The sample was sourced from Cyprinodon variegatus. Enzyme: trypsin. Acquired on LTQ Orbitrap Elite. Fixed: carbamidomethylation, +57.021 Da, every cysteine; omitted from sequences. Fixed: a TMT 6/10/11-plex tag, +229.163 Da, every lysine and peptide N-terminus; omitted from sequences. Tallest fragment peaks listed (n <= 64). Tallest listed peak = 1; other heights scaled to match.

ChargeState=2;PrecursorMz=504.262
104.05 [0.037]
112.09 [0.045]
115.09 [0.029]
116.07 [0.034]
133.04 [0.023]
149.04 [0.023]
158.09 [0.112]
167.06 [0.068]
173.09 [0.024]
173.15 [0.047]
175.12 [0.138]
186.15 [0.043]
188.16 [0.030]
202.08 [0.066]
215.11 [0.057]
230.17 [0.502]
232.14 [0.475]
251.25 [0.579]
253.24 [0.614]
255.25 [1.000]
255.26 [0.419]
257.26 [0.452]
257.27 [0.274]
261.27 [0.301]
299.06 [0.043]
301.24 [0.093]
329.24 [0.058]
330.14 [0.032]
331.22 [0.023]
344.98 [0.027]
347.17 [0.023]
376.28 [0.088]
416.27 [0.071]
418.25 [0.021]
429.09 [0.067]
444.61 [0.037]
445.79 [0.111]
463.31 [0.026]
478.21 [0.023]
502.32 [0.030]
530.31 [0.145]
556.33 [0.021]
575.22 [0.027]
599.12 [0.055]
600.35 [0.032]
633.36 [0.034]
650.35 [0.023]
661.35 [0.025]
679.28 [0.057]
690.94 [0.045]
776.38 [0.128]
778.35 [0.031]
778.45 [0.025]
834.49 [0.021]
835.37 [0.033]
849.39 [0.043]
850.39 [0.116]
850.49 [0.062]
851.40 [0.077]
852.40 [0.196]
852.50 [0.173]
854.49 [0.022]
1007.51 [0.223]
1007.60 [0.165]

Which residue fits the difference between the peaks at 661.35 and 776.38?
With a residue mass of 115.03, aspartate (D) matches the gap of 115.03.

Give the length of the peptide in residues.
7 residues in total.

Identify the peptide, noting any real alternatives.
VSNMDGR (99%)

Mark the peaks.
104.05 (imm. M) | 112.09 (imm. R-NH3) | 158.09 (y1-NH3) | 175.12 (y1) | 215.11 (y2-NH3) | 230.17 (cleaved tag) | 232.14 (y2) | 301.24 (a1) | 329.24 (b1) | 330.14 (y3-NH3) | 347.17 (y3) | 416.27 (b2) | 478.21 (y4) | 502.32 (a3) | 530.31 (b3) | 575.22 (y5-NH3) | 633.36 (a4) | 661.35 (b4) | 679.28 (y6) | 776.38 (b5) | 1007.51 (prec)

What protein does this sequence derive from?
ATP-binding cassette, sub-family D (ALD), member 2 (A0A3Q2DLC0), residues 199 to 205 (not unique: other genes encoding it, 1).

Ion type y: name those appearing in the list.
y1, y2, y3, y4 and y6.